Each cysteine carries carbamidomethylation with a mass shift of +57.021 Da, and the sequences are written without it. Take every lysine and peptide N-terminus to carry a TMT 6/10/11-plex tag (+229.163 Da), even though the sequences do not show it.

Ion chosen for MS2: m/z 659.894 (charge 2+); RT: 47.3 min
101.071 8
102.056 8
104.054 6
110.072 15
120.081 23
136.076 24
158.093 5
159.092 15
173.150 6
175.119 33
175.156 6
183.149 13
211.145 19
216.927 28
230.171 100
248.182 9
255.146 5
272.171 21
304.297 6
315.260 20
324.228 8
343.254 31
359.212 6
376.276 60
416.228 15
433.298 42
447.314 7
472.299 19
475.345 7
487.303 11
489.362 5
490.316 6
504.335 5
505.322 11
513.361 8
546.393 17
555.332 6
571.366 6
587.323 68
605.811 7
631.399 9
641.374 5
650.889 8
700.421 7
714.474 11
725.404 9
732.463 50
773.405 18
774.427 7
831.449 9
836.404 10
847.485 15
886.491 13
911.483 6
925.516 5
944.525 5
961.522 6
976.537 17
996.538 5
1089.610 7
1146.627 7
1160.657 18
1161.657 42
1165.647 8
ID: LEDWLGK, probability 99%
Molecular formula: C56[13C]8H101N11[15N]2O16
Theoretical neutral mass: 1317.7698 Da
Backbone bonds with an ion: 6 of 6
From protein: Methionine--tRNA ligase, cytoplasmic (Mars1, D3Z941)
Taxon: Rattus norvegicus
Observed mass: 1317.773 Da
Annotation:
y1 376.276
y2 433.298
y4 732.463
y5 847.485
y6 976.537
b1 343.254
b2 472.299
b3 587.323
b4 773.405
b5 886.491
a1 315.260
precursor-H2O++ 650.889
Imm-E 102.056
Imm-W 159.092
intact tag 230.171

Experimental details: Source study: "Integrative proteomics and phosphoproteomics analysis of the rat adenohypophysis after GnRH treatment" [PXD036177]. The sample analysed here came from Rattus norvegicus. Sample conditions: material: adenohypophysis; multiplexed conditions: negative control and GnRH (gonadorelin) treated. Proteins were digested with trypsin. Fragmentation: HCD; instrument: Q Exactive HF.